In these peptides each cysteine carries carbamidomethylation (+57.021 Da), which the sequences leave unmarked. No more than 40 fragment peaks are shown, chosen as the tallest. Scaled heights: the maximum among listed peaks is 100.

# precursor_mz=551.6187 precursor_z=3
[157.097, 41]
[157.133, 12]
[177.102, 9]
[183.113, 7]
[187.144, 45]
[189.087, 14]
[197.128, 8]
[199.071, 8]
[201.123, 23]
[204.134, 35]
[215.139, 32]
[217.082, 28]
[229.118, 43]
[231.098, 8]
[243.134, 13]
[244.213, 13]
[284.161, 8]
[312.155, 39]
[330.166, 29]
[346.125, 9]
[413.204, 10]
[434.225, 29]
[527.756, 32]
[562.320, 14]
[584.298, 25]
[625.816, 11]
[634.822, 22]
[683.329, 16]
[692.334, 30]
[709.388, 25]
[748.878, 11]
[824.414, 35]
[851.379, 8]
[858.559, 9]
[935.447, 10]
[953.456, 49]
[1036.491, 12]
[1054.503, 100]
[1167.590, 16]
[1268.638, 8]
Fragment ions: 157.097 is b2, 187.144 is int TL-CO, 189.087 is int DT-CO, 197.128 is int TL-H2O, 199.071 is int DT-H2O, 201.123 is int ID-CO, 204.134 is y2, 215.139 is int TL, 217.082 is int DT, 229.118 is int ID, 231.098 is int TE, 312.155 is int IDT-H2O, 330.166 is int IDT, 346.125 is int TED, 434.225 is y4, 527.756 is y9^2+, 562.320 is y5, 584.298 is y10^2+, 625.816 is y11-H2O^2+, 634.822 is y11^2+, 683.329 is y12-H2O^2+, 692.334 is y12^2+, 709.388 is y6, 748.878 is y13^2+, 824.414 is y7, 935.447 is y8-H2O, 953.456 is y8, 1036.491 is y9-H2O, 1054.503 is y9, 1167.590 is y10, 1268.638 is y11
Call: GVIDTLTEDFKTEGK (prob. 99%)
Molecular formula: C72H117N17O27 | Calculated monoisotopic mass: 1651.8305 Da | Share of listed intensity explained: 90% | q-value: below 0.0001 | Organism: Entamoeba histolytica | Precursor neutral mass: 1651.834 Da | Stretches of unproven order: G1-V2, T12-E13, G14-K15

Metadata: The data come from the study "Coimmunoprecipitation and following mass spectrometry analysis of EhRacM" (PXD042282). Sample origin: Entamoeba histolytica HM-1:IMSS. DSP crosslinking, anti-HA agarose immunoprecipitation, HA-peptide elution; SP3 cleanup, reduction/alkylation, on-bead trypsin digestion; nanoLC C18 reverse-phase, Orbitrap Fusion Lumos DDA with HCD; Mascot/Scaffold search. The sample: strain: HM-1:IMSS; material: trophozoites; genotype: HA-EhRacM overexpression; treatment: DSP crosslinking; medium: BIS medium; extract: anti-HA co-immunoprecipitation eluate. Digestion enzyme: trypsin. For these measurements the instrument was Orbitrap Fusion Lumos.